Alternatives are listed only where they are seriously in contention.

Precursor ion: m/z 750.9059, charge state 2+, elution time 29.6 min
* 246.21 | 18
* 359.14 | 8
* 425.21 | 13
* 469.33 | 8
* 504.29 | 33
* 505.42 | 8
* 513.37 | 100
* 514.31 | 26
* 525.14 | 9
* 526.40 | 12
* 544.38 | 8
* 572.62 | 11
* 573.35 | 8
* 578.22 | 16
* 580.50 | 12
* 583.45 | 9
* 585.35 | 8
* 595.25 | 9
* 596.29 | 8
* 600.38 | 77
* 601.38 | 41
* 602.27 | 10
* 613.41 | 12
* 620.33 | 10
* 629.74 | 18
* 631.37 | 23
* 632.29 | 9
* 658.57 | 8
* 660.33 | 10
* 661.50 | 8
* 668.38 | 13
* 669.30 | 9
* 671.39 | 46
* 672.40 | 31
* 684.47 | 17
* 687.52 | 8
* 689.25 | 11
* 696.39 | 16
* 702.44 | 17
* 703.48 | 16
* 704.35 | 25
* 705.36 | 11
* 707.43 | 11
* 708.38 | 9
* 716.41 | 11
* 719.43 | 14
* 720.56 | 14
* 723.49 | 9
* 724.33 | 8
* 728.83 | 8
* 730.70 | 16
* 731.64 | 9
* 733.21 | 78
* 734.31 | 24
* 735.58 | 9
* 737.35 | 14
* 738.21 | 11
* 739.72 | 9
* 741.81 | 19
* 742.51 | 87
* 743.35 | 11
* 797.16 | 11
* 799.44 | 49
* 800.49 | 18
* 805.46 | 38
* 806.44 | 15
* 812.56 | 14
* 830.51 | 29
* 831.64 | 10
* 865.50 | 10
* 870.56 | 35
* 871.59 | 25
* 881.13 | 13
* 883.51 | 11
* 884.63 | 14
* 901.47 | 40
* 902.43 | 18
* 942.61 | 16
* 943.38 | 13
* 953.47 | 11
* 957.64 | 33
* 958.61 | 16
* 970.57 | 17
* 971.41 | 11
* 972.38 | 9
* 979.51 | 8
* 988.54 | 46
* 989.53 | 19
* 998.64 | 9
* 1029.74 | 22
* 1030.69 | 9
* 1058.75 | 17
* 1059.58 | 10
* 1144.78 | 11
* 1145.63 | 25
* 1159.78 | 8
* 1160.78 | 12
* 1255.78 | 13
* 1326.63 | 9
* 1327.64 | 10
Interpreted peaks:
- y2, 246.21
- y5, 513.37
- y6, 600.38
- y7, 671.39
- y8, 799.44
- y9, 870.56
- y10, 957.64
- y12, 1159.78
- y12^2+, 580.50
- b5, 544.38
- b6, 631.37
- b7, 702.44
- b8, 830.51
- b9, 901.47
- b10, 988.54
- b13, 1255.78
- b4-H2O, 425.21
- b5-H2O, 526.40
- b6-H2O, 613.41
- b7-H2O, 684.47
- b9-H2O, 883.51
- b10-H2O, 970.57
- y5 iso1, 514.31
- b6 iso1, 632.29
- y8 iso1, 800.49
- b8 iso1, 831.64
- b9 iso1, 902.43
- y10 iso1, 958.61
- b10-H2O iso1, 971.41
- b10 iso1, 989.53
Peptide candidates:
1. IEVTTSAQASPAVAR (confidence 99%)
Modified residues: none | Formula: C63H109N19O23 | Calculated mass: 1499.7944 Da | Share of listed intensity explained: 41% | Backbone bonds with an ion: 8 of 14 | From protein: Cell wall synthesis protein Wag31 (L860_01970, A0A9X5LUY9) | Taxon: Cutibacterium granulosum | Observed mass: 1499.797 Da

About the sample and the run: organism=Cutibacterium granulosum DSM 20700. Proteolysis: trypsin. Which instrument and fragmentation? Orbitrap Fusion Lumos and CID. Fragment masses are of low resolution, good to about 0.5 m/z.